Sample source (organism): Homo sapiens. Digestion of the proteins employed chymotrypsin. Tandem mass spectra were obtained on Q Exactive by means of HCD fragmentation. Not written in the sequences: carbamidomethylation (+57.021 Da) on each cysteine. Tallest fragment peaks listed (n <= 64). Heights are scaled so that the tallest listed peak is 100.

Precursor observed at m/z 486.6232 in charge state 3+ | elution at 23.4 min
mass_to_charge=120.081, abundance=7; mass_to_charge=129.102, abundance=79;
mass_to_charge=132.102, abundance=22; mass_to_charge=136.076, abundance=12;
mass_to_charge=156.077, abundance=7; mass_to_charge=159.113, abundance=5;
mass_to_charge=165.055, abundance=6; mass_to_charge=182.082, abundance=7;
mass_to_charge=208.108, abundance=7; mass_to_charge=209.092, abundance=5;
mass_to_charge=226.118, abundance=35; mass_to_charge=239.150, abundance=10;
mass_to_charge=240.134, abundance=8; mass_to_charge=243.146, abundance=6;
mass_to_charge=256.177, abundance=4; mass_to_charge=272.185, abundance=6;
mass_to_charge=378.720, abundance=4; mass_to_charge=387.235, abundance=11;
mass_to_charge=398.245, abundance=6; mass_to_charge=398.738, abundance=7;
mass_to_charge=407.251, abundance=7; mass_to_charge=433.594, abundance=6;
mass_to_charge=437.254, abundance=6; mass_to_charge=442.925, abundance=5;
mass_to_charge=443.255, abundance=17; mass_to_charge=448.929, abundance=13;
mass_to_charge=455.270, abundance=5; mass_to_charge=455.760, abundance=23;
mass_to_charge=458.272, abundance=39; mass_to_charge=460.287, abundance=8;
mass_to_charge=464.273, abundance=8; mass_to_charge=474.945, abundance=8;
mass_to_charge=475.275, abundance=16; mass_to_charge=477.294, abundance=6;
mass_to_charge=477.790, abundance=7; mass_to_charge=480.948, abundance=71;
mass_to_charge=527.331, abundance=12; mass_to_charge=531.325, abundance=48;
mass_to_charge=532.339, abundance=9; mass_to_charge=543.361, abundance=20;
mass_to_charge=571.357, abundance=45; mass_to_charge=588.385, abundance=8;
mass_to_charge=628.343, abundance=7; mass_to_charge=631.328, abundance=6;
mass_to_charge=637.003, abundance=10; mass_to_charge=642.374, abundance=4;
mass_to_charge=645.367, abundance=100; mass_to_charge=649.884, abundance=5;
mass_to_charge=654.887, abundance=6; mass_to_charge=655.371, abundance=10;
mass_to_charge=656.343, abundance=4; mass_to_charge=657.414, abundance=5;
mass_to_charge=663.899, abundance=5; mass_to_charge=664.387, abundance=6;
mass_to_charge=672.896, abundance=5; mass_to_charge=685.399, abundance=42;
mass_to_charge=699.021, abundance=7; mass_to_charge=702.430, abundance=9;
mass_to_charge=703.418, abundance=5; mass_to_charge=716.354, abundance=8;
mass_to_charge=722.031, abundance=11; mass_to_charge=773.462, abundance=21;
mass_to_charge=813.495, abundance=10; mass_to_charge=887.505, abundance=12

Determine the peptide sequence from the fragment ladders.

Taking the precursor at m/z 486.6232 with its charge of 3+, we get a neutral mass of 1456.848 Da.

y ladder from the C-terminus, baseline water + proton = 19.018:
y1 132.102: +113.084 = L/I
y(n) 460.287: +328.185 = an unread stretch
y(n) 531.325: +71.038 = A
y(n) 645.367: +114.042 = N
y(n) 773.462: +128.095 = K
y(n) 887.505: +114.043 = N
Remaining mass between the last y ion and MH+: 570.35 = an unread stretch

From a start of one proton (1.007), the b ions read from the N-terminal end:
b2 256.177: +255.170 = maybe R + V; order not shown
b4 458.272: +202.095 = maybe A + M, or T + T; order not shown
b5 571.357: +113.085 = L/I
b6 685.399: +114.042 = N
b7 813.495: +128.096 = K

Result: <gap 255.170><gap 202.095>LNKNA<gap 328.185>L, incomplete where a mass is shown. Mass does not tell L from I, so L stands for either.

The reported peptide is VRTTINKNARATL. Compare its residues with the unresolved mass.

The gap of 255.170 is VR, calculated 255.170.
The gap of 202.095 is TT, calculated 202.095.
The gap of 328.185 is RAT, calculated 328.186.
The peptide's calculated mass is 1456.847 Da.

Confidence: confident
Annotation:
b2-NH3^2+ 120.081
y1 132.102
b2-NH3 239.150
internal NK 243.146
b2 256.177
y7-NH3^2+ 378.720
y7^2+ 387.235
b7-H2O^2+ 398.245
b7-NH3^2+ 398.738
b7^2+ 407.251
b8-H2O^2+ 455.270
b8-NH3^2+ 455.760
b4 458.272
y4 460.287
b8^2+ 464.273
parent-NH3^3+ 480.948
y5 531.325
a5 543.361
b5 571.357
y6-NH3 628.343
y6 645.367
b12-NH3^2+ 655.371
b6 685.399
y7 773.462
b7 813.495
y8 887.505